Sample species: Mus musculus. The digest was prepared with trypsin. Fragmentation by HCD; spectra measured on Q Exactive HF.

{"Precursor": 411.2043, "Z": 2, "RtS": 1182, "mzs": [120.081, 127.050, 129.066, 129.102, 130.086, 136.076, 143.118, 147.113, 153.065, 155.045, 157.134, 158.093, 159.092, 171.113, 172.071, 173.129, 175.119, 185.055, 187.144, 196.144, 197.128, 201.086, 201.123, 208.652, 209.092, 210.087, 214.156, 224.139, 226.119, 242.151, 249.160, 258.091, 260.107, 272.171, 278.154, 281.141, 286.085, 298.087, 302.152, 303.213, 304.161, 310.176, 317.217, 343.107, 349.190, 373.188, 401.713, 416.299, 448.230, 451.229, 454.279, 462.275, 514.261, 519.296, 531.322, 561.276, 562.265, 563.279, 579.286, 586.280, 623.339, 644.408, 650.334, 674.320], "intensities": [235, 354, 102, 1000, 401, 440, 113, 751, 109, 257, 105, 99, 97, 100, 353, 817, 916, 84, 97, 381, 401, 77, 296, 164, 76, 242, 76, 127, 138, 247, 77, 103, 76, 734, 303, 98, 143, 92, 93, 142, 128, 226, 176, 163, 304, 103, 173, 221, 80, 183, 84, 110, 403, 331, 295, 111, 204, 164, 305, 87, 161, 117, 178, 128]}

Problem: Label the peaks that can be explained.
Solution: 147.113 y1 | 278.154 y2 | 349.190 y3 | 462.275 y4 | 519.296 y5 | 650.334 y6 | 172.071 b2 | 129.102 y1-H2O | 130.086 y1-NH3 | 155.045 b2-NH3 | 286.085 b3-NH3 | 343.107 b4-NH3 | 242.151 internal GLA | 302.152 internal MGL | 373.188 internal MGLA

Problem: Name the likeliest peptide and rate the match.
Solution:
1. GNMGLAMK (99%)

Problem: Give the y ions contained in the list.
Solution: y1, y2, y3, y4, y5 and y6.